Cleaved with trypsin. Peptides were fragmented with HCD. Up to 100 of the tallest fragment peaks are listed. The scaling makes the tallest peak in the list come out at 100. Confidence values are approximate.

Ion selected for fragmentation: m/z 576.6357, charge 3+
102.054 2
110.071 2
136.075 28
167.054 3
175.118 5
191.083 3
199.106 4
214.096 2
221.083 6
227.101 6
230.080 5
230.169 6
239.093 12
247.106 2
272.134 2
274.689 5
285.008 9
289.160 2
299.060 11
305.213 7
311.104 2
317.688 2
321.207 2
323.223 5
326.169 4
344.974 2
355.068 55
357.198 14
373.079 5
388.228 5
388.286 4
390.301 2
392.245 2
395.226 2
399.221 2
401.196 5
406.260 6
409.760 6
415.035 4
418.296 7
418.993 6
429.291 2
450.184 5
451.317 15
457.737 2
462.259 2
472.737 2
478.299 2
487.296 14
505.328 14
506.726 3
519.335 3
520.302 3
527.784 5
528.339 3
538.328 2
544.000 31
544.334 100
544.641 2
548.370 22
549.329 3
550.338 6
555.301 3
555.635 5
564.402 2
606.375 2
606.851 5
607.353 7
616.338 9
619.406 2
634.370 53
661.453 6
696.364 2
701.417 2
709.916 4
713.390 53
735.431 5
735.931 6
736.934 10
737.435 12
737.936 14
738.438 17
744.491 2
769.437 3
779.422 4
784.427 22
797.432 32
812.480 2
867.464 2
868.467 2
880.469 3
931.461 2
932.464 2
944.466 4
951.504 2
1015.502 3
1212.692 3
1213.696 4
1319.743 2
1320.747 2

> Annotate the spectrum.
102.054 imm E, 136.075 imm Y, 175.118 y1, 272.134 y2-NH3, 289.160 y2, 305.213 intact tag, 326.169 internal PEV, 357.198 y6^2, 388.228 y3, 406.260 b1, 487.296 y4, 505.328 b2, 555.301 p-CH4SO^3, 555.635 p-CH4SO^3 13C, 606.375 a3, 616.338 y5, 634.370 b3, 696.364 y6-NH3, 713.390 y6, 769.437 a4, 779.422 b4-H2O, 784.427 y7, 797.432 b4, 867.464 y8-CH4SO, 868.467 y8-CH4SO 13C, 880.469 b5-CH4SO, 931.461 y8, 932.464 y8 13C, 944.466 b5, 951.504 b6-CH4SO, 1015.502 b6

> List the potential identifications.
(tmtpro)-TVEYM(ox)APEVVNR
Estimated probability: 99%

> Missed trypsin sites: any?
It has none.

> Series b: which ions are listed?
b1, b2, b3, b4, b5 and b6.

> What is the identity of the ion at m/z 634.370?
m/z 634.370 represents b3, namely the first 3 residues (TVE), charge 1+.

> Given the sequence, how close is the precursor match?
The theoretical value, m/z 576.6368, yields a relative error of -1.8 ppm.